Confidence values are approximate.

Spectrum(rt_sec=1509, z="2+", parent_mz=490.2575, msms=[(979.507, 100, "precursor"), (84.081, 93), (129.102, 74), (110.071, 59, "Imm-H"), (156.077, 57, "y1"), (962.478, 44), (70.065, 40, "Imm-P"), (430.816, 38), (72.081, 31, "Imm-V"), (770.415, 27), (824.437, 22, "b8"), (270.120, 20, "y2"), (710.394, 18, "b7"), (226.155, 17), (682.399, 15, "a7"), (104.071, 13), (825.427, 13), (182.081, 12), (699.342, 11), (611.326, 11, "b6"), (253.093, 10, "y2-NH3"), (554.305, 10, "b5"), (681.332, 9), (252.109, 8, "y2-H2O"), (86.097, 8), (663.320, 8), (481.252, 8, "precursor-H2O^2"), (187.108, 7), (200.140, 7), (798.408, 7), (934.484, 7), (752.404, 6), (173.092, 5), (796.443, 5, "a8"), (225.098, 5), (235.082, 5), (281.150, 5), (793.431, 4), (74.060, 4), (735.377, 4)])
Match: RNSPVGVNH
Est. probability: 99%
Modified residues: none
Chemical formula: C40H66N16O13
Theoretical neutral mass: 978.4995 Da
Intensity explained: 49%
Cleavages seen: 4 of 8
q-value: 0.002
From protein: Mitochondrial import inner membrane translocase subunit Tim17-A (TIMM17A, Q99595)
Measured neutral mass: 978.500 Da
Order not fixed by the main ion series: R1-V5

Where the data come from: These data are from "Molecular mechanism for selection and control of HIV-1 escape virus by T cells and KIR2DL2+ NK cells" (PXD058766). Species listed for the study: Homo sapiens and Human immunodeficiency virus 1. Enzyme: none (no digestion step). Instrument | Q Exactive HF.